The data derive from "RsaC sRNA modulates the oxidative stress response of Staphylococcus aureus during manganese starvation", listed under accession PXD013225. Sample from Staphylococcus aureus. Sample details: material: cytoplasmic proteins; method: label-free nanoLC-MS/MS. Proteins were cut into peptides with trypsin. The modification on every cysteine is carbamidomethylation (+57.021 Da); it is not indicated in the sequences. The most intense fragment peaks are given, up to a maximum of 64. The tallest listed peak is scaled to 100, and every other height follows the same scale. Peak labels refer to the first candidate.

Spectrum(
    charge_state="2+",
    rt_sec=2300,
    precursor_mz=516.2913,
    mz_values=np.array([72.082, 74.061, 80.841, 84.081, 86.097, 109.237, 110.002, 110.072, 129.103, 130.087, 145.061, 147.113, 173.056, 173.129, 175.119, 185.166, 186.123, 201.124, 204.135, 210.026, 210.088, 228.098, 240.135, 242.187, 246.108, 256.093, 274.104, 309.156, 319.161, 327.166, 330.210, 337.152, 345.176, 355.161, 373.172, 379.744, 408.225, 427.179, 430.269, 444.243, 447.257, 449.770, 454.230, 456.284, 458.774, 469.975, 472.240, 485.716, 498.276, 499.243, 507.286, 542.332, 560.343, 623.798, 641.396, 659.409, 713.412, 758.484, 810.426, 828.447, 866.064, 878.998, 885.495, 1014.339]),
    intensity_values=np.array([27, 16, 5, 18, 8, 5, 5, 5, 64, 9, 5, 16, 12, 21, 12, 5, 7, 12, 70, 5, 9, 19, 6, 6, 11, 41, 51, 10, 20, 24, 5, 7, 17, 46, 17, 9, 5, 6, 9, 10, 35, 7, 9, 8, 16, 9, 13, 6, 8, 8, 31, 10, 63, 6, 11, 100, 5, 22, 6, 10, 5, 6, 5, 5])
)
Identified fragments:
y6: 659.409
y2: 204.135
y1-H2O: 129.103
y5: 560.343
b3: 274.104
b4-H2O: 355.161
b3-H2O: 256.093
y4: 447.257
precursor-H2O(2+): 507.286
imm(V): 72.082
y7: 758.484
TV-CO internal: 173.129
y3: 319.161
imm(K-NH3): 84.081
b4: 373.172
a4: 345.176
imm(T): 74.061
y9(2+): 458.774
y1: 147.113
b5: 472.240
TV internal: 201.124
b2: 173.056
y6-H2O: 641.396
a3: 246.108
a5: 444.243
b8: 828.447
y5-H2O: 542.332
y7(2+): 379.744
y8(2+): 430.269
b5-H2O: 454.230
y1-NH3: 130.087
VIKD internal: 456.284
imm(L/I): 86.097
y9-H2O(2+): 449.770
y2-H2O: 186.123
IK internal: 242.187
b8-H2O: 810.426
y6(2+): 330.210
b7: 713.412
a2: 145.061
Leading candidate: N(deam)GTVVIKDGK (high, 99%)
Mods: deamidation on N1 | Chemical formula: C44H78N12O16 | Calculated mass: 1030.5659 Da | Mass error: +2.1 ppm | Intensity explained: 83% | Bond coverage: 9 of 9 | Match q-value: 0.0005 | Source protein: Imidazolonepropionase (hutI, P64417) | Residues: 35-44 | Species: Staphylococcus aureus | Neutral mass: 1030.568 Da